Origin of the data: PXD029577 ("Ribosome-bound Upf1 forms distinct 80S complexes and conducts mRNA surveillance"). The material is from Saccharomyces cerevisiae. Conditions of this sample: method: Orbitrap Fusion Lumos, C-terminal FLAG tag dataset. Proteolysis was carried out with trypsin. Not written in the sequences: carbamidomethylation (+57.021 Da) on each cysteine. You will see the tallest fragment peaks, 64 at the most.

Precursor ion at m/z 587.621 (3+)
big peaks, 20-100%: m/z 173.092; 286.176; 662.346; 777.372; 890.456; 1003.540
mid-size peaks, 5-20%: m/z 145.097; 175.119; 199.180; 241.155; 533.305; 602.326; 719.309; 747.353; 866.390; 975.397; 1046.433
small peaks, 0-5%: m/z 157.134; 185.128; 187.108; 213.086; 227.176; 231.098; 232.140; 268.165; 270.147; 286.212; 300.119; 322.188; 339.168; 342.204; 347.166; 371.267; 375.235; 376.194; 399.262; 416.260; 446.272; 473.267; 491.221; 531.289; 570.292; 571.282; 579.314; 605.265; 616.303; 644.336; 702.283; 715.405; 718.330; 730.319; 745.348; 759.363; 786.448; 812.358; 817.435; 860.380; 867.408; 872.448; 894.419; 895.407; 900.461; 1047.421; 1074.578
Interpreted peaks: 175.119 y1; 416.260 y3; 531.289 y4; 602.326 y5; 715.405 y6; 786.448 y7; 616.303 b6; 745.348 b7; 860.380 b8; 975.397 b9; 1046.433 b10; 730.319 y13-NH3^2
Best hit: RGATTEEDDALADQLR 0.90
Modified residues: none; Elemental formula: C70H117N23O30; Source protein: Anthranilate synthase component 1 (TRP2, P00899); Residues: 320-335; Taxon: Saccharomyces cerevisiae; Order taken from the database: R1-E6, Q14-L15
Apparently also in the isolation window: TALIDESATVR, charge 2, m/z 588.31; its peaks: 173.092 b2; 286.176 b3; 375.235 y3; 399.262 b4; 446.272 y4; 533.305 y5; 662.346 y6; 777.372 y7; 890.456 y8; 1003.540 y9; 1074.578 y10